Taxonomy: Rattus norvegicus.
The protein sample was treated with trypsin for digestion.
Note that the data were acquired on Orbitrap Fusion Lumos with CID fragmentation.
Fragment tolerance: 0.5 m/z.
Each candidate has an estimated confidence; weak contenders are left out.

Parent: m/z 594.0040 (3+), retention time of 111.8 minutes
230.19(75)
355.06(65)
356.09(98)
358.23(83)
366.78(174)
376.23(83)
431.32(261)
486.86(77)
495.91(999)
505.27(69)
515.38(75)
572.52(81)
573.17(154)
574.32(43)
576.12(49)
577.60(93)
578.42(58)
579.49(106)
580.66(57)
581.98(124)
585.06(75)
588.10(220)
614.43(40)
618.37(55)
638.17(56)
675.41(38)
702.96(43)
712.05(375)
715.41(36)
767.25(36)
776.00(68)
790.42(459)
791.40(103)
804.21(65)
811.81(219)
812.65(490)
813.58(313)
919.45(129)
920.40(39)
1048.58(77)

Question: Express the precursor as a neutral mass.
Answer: Take the m/z, subtract 1.00728, multiply what remains by 3, and you get 1778.990 Da.

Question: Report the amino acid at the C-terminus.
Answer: K = lysine.

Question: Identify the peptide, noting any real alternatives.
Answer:
#1 [TMT6plex]-QFLGDEETVRK[TMT6plex], probability 0.99

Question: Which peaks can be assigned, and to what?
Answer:
m/z 358.23: b1
m/z 366.78: y4++
m/z 376.23: y1
m/z 431.32: y5++
m/z 486.86: y6-H2O++
m/z 495.91: y6++
m/z 505.27: b2
m/z 515.38: y2-NH3
m/z 581.98: y8++
m/z 588.10: prec-H2O+++
m/z 614.43: y3-NH3
m/z 618.37: b3
m/z 675.41: b4
m/z 712.05: y10++
m/z 715.41: y4-NH3
m/z 790.42: b5
m/z 791.40: b5 isotope
m/z 919.45: b6
m/z 920.40: b6 isotope
m/z 1048.58: b7

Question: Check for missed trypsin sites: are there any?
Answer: Yes, 1: after R10.